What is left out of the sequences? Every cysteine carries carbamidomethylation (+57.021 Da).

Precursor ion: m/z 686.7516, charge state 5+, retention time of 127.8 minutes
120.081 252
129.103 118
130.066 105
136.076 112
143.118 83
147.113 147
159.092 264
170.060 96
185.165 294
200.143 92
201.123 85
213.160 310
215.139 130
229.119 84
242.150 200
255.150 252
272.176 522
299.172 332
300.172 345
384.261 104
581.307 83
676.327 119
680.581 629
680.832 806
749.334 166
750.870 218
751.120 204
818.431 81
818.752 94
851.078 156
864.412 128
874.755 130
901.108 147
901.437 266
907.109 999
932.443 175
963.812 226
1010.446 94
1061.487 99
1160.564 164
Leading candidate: WLLQGIPAGTAEEEEARRRQSEEDEFRVK
Conf.: 0.60
Could also be: none found
Fragment annotation: 120.081: Imm-F | 129.103: y1-H2O | 147.113: y1 | 159.092: Imm-W | 272.176: a2 | 299.172: internal LQG | 300.172: b2 | 581.307: b5-NH3 | 851.078: y21^3 | 874.755: y22^3 | 907.109: y23^3 | 963.812: y25^3

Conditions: The sample is from Homo sapiens. The sample: method: Q Exactive, LC-MS/MS. The proteins were cleaved with trypsin. How were the ions fragmented? By HCD.